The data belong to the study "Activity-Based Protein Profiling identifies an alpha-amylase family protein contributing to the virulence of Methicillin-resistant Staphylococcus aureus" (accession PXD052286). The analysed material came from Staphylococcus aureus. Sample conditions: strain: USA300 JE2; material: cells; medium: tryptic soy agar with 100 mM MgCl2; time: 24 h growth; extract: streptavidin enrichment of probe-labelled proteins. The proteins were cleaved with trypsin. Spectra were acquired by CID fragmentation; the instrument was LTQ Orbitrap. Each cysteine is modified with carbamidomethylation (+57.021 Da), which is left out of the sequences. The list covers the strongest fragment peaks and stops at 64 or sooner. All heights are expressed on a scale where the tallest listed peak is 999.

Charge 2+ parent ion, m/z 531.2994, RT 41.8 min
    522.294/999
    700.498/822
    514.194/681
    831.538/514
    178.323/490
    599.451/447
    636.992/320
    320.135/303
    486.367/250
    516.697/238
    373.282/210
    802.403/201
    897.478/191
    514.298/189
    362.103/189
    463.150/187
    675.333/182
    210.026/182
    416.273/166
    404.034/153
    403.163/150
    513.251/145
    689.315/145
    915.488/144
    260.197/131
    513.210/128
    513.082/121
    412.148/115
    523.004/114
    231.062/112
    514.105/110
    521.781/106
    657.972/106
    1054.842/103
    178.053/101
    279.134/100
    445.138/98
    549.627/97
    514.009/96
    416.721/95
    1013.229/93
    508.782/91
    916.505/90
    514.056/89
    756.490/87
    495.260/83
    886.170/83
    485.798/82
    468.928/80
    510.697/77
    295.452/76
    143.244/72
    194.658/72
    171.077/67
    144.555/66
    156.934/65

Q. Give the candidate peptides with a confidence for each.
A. DDMTILIIK
P(correct): 99%
Other candidates: none

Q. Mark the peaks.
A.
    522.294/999 parent-H2O++
    700.498/822 y6
    514.194/681 n/a
    831.538/514 y7
    178.323/490 n/a
    599.451/447 y5
    636.992/320 n/a
    320.135/303 n/a
    486.367/250 y4
    516.697/238 n/a
    373.282/210 y3
    802.403/201 b7
    897.478/191 b8-H2O
    514.298/189 n/a
    362.103/189 b3
    463.150/187 b4
    675.333/182 n/a
    210.026/182 n/a
    416.273/166 y7++
    404.034/153 n/a
    403.163/150 n/a
    513.251/145 n/a
    689.315/145 b6
    915.488/144 b8
    260.197/131 y2
    513.210/128 n/a
    513.082/121 n/a
    412.148/115 n/a
    523.004/114 n/a
    231.062/112 b2
    514.105/110 n/a
    521.781/106 n/a
    657.972/106 n/a
    1054.842/103 n/a
    178.053/101 n/a
    279.134/100 n/a
    445.138/98 b4-H2O
    549.627/97 n/a
    514.009/96 n/a
    416.721/95 n/a
    1013.229/93 n/a
    508.782/91 n/a
    916.505/90 n/a
    514.056/89 n/a
    756.490/87 n/a
    495.260/83 n/a
    886.170/83 n/a
    485.798/82 n/a
    468.928/80 n/a
    510.697/77 n/a
    295.452/76 n/a
    143.244/72 n/a
    194.658/72 n/a
    171.077/67 n/a
    144.555/66 n/a
    156.934/65 n/a